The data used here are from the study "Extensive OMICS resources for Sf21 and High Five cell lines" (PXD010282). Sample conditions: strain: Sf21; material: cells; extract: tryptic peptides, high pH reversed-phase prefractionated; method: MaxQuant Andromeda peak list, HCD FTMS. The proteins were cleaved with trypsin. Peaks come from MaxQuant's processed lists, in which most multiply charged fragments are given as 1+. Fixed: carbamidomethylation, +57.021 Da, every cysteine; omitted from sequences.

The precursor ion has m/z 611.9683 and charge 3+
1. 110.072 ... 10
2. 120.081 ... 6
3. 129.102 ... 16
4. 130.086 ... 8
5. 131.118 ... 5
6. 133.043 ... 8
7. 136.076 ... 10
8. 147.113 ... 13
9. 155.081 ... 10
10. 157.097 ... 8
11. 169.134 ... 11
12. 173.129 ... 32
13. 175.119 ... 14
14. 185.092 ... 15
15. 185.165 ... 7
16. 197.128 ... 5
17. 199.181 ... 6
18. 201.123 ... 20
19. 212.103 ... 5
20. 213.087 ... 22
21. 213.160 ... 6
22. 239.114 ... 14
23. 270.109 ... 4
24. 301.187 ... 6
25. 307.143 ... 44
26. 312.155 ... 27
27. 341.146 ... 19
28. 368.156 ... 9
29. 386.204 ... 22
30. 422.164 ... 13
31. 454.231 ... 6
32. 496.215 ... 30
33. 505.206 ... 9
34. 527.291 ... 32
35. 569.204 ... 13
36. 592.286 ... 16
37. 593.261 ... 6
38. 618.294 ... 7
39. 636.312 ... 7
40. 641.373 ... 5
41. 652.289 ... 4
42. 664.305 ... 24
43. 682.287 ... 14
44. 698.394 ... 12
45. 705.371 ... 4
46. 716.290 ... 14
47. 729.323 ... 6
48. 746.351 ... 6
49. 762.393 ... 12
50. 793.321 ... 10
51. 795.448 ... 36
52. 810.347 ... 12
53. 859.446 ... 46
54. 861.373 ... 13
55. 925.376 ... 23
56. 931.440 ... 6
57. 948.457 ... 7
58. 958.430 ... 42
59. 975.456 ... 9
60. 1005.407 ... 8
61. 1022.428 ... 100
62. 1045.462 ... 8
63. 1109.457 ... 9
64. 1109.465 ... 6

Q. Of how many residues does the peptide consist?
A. 17 amino acid residues.

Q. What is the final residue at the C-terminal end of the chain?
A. Residue: arginine (R).

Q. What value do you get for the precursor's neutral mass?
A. 1832.883 Da, obtained as 3 × (m/z − 1.00728).

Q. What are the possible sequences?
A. THEQPAPVDPGLGM(ox)NVR (99%)

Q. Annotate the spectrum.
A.
- y8, 859.446
- b9-NH3, 958.430
- y8-CH4SO, 795.448
- b4, 496.215
- internal PVD, 312.155
- b6, 664.305
- y5, 592.286
- b2, 239.114
- y1, 175.119
- y7-CH4SO, 698.394
- y7, 762.393
- immonium H, 110.072
- b3, 368.156
- b9, 975.456
- a6, 636.312
- y6-CH4SO, 641.373
- y6, 705.371
- internal DPG, 270.109

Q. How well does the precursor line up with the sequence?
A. The theoretical m/z is 611.9686, which gives an error of -0.5 ppm.

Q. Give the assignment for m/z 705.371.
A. At m/z 705.371: y6, corresponding to the last 6 residues (LGMNVR), charge 1+.